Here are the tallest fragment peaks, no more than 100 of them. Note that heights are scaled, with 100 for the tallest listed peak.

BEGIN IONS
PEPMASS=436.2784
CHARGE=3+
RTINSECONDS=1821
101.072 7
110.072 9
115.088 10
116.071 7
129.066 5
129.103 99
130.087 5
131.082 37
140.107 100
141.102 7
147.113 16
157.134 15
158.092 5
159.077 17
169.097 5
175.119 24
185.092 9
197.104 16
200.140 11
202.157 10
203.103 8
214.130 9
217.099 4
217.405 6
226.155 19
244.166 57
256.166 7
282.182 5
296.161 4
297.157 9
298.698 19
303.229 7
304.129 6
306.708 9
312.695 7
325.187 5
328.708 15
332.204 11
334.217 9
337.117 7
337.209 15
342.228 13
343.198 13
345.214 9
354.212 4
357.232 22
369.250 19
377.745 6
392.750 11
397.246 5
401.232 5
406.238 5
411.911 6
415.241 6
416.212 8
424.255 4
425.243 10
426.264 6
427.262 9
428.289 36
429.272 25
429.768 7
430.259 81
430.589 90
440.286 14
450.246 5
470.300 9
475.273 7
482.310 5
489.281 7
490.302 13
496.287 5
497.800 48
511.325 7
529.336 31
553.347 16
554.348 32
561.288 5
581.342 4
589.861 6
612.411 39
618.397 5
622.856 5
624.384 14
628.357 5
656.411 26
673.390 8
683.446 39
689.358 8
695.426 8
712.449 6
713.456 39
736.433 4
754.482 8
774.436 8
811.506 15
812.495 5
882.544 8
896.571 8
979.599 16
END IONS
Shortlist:
1. AKKPAGAAK(prop)K(prop)PK, highly likely, 90%
Modified residues: propionylation on K9 and propionylation on K10 | Chemical formula: C60H107N17O15 | Calculated monoisotopic mass: 1305.8133 Da | Precursor error: +0.1 ppm | Intensity explained: 34% | Backbone bonds with an ion: 11 of 11 | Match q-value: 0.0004 | Protein match: Histone H1.4 (H1-4, P10412) | Residues: 128-139 | Order not fixed by the main ion series: none
Fragment ions:
y1-H2O	129.103
y1-NH3	130.087
y1	147.113
b2	200.140
y2-H2O	226.155
y2	244.166
internal PAGA	297.157
y4++	306.708
b7++	312.695
y5++	342.228
internal KPAG	354.212
y6++	377.745
y3	428.289
internal AK(prop)K(prop)	440.286
y9++	490.302
internal AAK(prop)K(prop)	511.325
b6	553.347
y10++	554.348
y4	612.411
y11++	618.397
b7	624.384
y5	683.446
b8	695.426
y6	754.482
y7	811.506
y8	882.544
y9	979.599

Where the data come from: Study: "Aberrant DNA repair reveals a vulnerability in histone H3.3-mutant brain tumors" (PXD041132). The sample is from Homo sapiens. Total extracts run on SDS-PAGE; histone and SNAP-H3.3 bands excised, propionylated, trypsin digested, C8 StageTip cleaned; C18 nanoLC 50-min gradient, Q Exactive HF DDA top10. Sample conditions: strain: U2OS; material: cells (histone gel bands from total extract). Proteins were proteolysed with trypsin. Mass spectrometer: Q Exactive HF. Fragmentation method: HCD.